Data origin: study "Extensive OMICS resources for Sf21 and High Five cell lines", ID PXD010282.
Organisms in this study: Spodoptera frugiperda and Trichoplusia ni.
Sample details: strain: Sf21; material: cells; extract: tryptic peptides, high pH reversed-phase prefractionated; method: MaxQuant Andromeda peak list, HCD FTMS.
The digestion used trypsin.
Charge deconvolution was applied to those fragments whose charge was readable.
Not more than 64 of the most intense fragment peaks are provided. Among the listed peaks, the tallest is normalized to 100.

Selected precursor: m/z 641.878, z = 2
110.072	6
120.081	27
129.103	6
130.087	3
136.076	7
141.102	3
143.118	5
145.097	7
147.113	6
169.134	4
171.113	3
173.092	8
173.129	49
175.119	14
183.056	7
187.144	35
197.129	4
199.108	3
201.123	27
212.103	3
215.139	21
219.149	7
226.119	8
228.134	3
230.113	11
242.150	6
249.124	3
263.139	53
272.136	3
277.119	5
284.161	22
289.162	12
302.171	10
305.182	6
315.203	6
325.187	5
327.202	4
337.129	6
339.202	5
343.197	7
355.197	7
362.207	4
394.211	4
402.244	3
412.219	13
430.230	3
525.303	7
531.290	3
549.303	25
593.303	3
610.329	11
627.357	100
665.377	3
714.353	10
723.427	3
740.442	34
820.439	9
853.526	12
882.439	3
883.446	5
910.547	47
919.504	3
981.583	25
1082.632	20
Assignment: SLTAGLLPQLNR (0.99)
Mods: none
Elemental formula: C56H99N17O17
Calculated monoisotopic mass: 1281.7405 Da
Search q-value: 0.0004
Precursor neutral mass: 1281.741 Da
Residues whose order the peaks leave open: S1-L2, P8-Q9
Fragment assignments: 143.118 (GL-CO internal); 145.097 (TA-CO internal); 171.113 (GL internal); 173.092 (TA internal); 173.129 (a2); 175.119 (y1); 187.144 (LT-CO internal); 197.129 (LT-H2O internal); 201.123 (b2); 212.103 (TAG-H2O internal); 215.139 (LT internal); 226.119 (PQ internal); 228.134 (LN internal); 230.113 (TAG internal); 242.150 (QL internal); 272.136 (y2-NH3); 284.161 (b3-H2O); 289.162 (y2); 302.171 (b3); 339.202 (LPQ internal); 343.197 (LTAG internal); 355.197 (b4-H2O); 402.244 (y3); 412.219 (b5-H2O); 430.230 (b5); 525.303 (b6-H2O); 610.329 (y5-NH3); 627.357 (y5); 740.442 (y6); 853.526 (y7); 910.547 (y8); 981.583 (y9); 1082.632 (y10)